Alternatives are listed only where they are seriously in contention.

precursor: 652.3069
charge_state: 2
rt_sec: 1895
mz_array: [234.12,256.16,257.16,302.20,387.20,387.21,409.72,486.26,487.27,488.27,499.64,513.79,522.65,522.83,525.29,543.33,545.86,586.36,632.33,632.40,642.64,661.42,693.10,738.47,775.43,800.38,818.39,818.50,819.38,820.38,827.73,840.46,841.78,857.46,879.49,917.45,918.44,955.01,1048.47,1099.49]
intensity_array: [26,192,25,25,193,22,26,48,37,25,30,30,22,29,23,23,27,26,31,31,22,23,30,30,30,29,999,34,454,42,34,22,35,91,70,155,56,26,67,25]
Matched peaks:
818.39  y7
409.72  y7^2+
917.45  y8 +V
1048.47  y9 +M
256.16  b3 +[Acetyl]-AAA
387.20  b4 +M
486.26  b5 +V
1099.49  b11
800.38  y7-H2O
918.44  y8 isotope
Assignment: [Acetyl]-AAAMVPGRSESW (fairly high)
Mass error: -2.6 ppm | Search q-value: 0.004 | Source protein: 5-hydroxymethyl-dUMP N-hydrolase (DNPH1, O43598) | Position in protein: 2-13 | Protein's organism: Homo sapiens | Order not shown by the fragments: A1-A3, P6-S11

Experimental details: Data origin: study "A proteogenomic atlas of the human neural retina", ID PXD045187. In terms of species, the sample is from Homo sapiens. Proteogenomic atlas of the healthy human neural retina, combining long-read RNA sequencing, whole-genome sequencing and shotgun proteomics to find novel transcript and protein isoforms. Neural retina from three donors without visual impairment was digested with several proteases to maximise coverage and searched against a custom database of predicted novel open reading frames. Conditions of this sample: material: neural retina; clinical group: healthy (no visual impairment). Peptides were produced with chymotrypsin as the protease. The instrument used was timsTOF Pro 2. MS2 resolution: low (0.5 m/z tolerance).